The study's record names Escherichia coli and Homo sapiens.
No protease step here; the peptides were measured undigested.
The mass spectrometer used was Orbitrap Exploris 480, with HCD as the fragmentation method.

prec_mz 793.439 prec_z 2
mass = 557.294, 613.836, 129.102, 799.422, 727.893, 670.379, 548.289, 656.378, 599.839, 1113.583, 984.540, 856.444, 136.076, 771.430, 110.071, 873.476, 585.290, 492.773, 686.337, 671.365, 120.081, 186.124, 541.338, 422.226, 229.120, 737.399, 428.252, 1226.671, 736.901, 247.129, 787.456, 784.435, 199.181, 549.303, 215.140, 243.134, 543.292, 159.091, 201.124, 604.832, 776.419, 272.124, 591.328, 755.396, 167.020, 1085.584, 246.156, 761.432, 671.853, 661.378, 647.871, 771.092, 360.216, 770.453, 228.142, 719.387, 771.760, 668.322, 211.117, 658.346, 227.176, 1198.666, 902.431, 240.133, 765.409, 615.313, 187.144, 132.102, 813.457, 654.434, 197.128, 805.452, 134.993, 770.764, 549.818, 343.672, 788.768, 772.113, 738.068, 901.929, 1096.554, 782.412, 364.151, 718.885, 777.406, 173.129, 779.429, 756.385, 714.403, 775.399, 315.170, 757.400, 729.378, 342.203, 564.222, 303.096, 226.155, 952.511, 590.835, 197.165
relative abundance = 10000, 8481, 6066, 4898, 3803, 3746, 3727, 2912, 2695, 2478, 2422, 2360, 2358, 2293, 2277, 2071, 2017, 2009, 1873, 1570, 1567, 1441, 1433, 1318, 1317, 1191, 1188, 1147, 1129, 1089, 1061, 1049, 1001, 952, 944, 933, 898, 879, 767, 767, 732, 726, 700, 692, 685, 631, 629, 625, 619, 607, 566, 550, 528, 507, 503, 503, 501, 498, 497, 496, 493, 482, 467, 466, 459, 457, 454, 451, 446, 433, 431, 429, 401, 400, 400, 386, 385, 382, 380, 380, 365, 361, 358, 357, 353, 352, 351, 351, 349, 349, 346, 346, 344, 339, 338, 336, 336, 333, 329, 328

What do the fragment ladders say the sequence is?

Precursor m/z 793.439 at 2+ works out to 1584.863 Da neutral mass.

From the C-terminus, the y series, with water plus one proton (19.018) as its origin:
y1 132.102: +113.084 = L/I
y2 247.129: +115.027 = D
y3 360.216: +113.087 = L/I
y(n) 787.456: +427.240 = an unread stretch
Between the last y ion and the whole peptide (MH+): 798.41 = an unread stretch

b ions, from the N-terminus, starting at a proton (1.007):
b(n) 422.226: +421.219 = an unread stretch
b(n) 585.290: +163.064 = Y
b(n) 686.337: +101.047 = T
b(n) 799.422: +113.085 = L/I
b(n) 856.444: +57.022 = G
b(n) 984.540: +128.096 = K
b(n) 1113.583: +129.043 = E
b(n) 1226.671: +113.088 = L/I
MH+ - H2O - last b ion: 341.19 = an unread stretch

The steps fix <421.219>YTLGKELLDL, where a mass stands for residues that they leave open. L = Leu or Ile.

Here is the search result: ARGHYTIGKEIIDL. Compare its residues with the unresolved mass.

ARGH accounts for the 421.219 gap (calc. 421.219).
Calculated mass 1584.862 Da; observed 1584.863 Da.

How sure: 0.99
Identified fragments: imm H = 110.071 | y1 = 132.102 | imm Y = 136.076 | GK internal = 186.124 | TI-CO internal = 187.144 | TI-H2O internal = 197.128 | II-CO internal = 199.181 | b2-NH3 = 211.117 | TI internal = 215.140 | II internal = 227.176 | y2-H2O = 229.120 | EI internal = 243.134 | y2 = 247.129 | y3-H2O = 342.203 | y3 = 360.216 | b4 = 422.226 | IGKE internal = 428.252 | b9++ = 492.773 | b10-H2O++ = 548.289 | b10++ = 557.294 | b5 = 585.290 | b11-H2O++ = 604.832 | b11++ = 613.836 | a6 = 658.346 | b12-H2O++ = 661.378 | b6-H2O = 668.322 | b12++ = 670.379 | b6 = 686.337 | b13-H2O++ = 718.885 | b13-H2O++ isotope = 719.387 | b13++ = 727.893 | a7 = 771.430 | precursor-H2O++ = 784.435 | y7 = 787.456 | b7 = 799.422 | b8 = 856.444 | b9 = 984.540 | a10 = 1085.584 | b10-NH3 = 1096.554 | b10 = 1113.583 | a11 = 1198.666 | b11 = 1226.671